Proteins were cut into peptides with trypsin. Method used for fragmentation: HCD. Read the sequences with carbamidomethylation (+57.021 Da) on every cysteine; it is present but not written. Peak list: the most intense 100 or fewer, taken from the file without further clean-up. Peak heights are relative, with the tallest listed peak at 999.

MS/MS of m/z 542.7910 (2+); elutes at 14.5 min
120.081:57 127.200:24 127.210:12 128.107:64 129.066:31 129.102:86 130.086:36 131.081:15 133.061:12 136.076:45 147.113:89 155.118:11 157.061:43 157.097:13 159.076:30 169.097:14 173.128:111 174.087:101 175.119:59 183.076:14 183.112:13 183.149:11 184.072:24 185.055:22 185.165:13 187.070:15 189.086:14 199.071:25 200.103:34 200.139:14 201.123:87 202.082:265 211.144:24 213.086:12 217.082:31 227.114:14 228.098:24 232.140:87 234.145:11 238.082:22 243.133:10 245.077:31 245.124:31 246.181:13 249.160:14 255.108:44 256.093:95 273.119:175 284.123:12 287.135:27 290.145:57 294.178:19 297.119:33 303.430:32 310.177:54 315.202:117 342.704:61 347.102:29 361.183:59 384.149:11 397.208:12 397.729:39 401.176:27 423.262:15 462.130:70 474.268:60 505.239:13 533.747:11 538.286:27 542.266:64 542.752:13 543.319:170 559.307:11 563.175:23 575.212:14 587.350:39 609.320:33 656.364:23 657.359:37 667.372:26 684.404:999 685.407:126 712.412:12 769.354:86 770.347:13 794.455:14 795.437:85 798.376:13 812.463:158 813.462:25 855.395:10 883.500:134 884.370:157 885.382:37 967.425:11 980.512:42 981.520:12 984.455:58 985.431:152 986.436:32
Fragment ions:
m/z 175.119: y1
m/z 232.140: y2
m/z 361.183: y3
m/z 474.268: y4
m/z 587.350: y5
m/z 294.178: y5++
m/z 684.404: y6
m/z 342.704: y6++
m/z 812.463: y7
m/z 883.500: y8
m/z 202.082: b2
m/z 273.119: b3
m/z 401.176: b4
m/z 667.372: y6-NH3
m/z 794.455: y7-H2O
m/z 795.437: y7-NH3
m/z 397.729: y7-H2O++
m/z 184.072: b2-H2O
m/z 185.055: b2-NH3
m/z 255.108: b3-H2O
m/z 256.093: b3-NH3
m/z 384.149: b4-NH3
m/z 174.087: a2
m/z 245.124: a3
m/z 131.081: int. SA-CO
m/z 159.076: int. SA
m/z 183.149: int. PL-CO
m/z 187.070: int. EG
m/z 200.103: int. AQ
m/z 211.144: int. PL
m/z 243.133: int. IE
m/z 287.135: int. SAQ
m/z 685.407: y6 13C
m/z 813.462: y7 13C
Candidate peptides:
1. NSAQPLIEGR [very high]
Calculated monoisotopic mass: 1083.5673 Da
Error: +0.2 ppm
Matched intensity: 54%
Cleavages seen: 8 of 9
Probable co-eluting peptide: VTDCADIYK, 2+, precursor 542.75. Ions: y1 147.113, b2 201.123, y2 310.177, y3 423.262, y4 538.286, y5 609.320, y6 769.354, y8 985.431